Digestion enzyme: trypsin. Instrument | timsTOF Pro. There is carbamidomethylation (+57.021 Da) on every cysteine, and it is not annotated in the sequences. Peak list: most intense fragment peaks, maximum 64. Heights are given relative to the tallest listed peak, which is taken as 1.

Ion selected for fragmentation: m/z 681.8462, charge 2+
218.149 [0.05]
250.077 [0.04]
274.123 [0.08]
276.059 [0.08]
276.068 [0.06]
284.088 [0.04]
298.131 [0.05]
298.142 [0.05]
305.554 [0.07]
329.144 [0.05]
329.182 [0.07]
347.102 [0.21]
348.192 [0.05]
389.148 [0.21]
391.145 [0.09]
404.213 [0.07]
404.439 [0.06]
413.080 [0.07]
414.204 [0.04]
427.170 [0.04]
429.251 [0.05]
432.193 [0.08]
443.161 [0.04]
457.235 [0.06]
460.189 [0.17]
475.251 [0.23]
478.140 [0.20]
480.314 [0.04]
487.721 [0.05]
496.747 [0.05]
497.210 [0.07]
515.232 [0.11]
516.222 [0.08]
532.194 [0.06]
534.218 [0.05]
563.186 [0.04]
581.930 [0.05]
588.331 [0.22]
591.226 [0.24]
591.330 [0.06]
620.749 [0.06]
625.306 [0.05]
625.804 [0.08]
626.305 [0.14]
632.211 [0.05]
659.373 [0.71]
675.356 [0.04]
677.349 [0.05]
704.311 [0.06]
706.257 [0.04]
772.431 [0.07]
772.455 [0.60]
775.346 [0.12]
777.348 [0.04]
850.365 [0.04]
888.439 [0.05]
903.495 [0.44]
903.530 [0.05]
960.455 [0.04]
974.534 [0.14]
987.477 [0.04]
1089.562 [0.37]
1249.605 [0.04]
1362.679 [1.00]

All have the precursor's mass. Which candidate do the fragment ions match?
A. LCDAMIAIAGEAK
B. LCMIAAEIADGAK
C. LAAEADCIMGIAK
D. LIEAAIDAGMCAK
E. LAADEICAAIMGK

A

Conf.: 0.99
Explained peaks: 218.149 y2; 274.123 b2; 329.144 AGEA internal; 329.182 y3-H2O; 347.102 CDA internal; 389.148 b3; 404.213 y4; 429.251 MIAI internal; 432.193 a4; 457.235 y5-H2O; 460.189 b4; 475.251 y5; 478.140 CDAM internal; 588.331 y6; 591.226 b5; 625.306 y12++; 625.804 y12++ isotope; 659.373 y7; 704.311 b6; 772.455 y8; 775.346 b7; 888.439 b8; 903.495 y9; 974.534 y10; 1089.562 y11; 1249.605 y12; 1362.679 precursor